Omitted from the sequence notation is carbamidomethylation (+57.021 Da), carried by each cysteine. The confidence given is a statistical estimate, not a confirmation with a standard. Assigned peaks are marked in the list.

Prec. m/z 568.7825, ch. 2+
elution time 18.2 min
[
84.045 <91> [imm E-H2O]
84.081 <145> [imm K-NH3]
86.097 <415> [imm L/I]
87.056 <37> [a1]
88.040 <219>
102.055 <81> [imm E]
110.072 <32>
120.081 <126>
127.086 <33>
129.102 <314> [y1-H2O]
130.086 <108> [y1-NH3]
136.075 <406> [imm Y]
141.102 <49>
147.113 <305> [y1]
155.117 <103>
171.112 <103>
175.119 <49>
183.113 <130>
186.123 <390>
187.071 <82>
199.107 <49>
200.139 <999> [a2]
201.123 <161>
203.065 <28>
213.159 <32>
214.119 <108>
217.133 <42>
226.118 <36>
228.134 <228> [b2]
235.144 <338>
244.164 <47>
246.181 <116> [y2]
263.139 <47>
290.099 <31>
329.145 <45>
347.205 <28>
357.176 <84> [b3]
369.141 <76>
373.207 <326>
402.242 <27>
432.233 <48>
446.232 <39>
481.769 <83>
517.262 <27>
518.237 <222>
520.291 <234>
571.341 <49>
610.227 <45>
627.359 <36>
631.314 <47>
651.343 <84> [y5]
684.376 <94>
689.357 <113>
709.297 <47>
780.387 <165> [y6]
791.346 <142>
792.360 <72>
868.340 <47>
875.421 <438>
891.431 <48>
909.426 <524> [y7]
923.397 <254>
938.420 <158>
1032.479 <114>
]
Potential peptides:
1. NIEENQYVK (99%)
Cleavages seen: 5 of 8; Measured neutral mass: 1135.550 Da; Stretches of unproven order: N1-I2, N5-Y7

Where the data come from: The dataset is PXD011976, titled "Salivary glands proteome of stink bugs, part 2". Species sampled: Nezara viridula. The sample: material: salivary glands; sex and stage: mature female; extract: soluble protein extract, trypsin digest. Proteins were proteolysed with trypsin. Instrument for these spectra: Q Exactive Plus.